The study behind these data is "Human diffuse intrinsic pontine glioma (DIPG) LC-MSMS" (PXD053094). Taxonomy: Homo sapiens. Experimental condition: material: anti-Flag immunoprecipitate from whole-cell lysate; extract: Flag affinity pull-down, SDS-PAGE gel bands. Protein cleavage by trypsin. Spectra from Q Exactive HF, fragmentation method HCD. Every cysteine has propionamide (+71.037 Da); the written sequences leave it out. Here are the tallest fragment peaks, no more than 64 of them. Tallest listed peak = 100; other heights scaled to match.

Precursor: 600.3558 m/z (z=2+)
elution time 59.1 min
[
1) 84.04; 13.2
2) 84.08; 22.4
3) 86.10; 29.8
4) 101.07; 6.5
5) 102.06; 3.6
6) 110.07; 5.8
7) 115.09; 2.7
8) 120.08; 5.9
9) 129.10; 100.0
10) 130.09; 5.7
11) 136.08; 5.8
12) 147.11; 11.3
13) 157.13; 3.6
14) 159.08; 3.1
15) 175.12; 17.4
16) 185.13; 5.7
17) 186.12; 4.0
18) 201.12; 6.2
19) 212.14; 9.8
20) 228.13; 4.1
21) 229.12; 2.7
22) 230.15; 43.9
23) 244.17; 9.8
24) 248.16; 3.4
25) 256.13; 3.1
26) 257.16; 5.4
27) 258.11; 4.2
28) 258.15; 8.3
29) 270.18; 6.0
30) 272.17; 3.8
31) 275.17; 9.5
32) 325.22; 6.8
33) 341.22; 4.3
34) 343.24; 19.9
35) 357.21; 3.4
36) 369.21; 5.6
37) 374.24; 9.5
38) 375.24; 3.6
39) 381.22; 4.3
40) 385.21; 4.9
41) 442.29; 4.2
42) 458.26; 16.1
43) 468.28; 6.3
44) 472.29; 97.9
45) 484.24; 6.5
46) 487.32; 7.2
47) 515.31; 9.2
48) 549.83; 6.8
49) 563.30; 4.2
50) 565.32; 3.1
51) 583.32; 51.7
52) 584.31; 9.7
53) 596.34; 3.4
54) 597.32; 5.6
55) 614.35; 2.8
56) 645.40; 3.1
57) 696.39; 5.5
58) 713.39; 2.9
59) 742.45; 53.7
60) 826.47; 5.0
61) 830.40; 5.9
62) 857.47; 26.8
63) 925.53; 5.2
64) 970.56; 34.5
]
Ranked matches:
- TKIDPSALVQK (0.99)
Modifications: none; Calculated mass: 1198.6921 Da; Precursor mass error: +4.1 ppm; Explained intensity: 61%; Bonds covered: 9 of 10; Measured neutral mass: 1198.697 Da
Identified fragments: 147.11 (y1), 275.17 (y2), 374.24 (y3), 487.32 (y4), 645.40 (y6), 742.45 (y7), 857.47 (y8), 970.56 (y9), 549.83 (y10++), 230.15 (b2), 343.24 (b3), 458.26 (b4), 713.39 (b7), 826.47 (b8), 925.53 (b9), 129.10 (y1-H2O), 130.09 (y1-NH3), 257.16 (y2-H2O), 258.15 (y2-NH3), 357.21 (y3-NH3), 212.14 (b2-H2O), 325.22 (b3-H2O), 256.13 (PSA internal), 341.22 (LVQ internal), 369.21 (PSAL internal), 468.28 (PSALV internal), 596.34 (PSALVQ internal), 84.04 (imm. Q-NH3), 84.08 (imm. K-NH3), 86.10 (imm. L/I), 101.07 (imm. Q)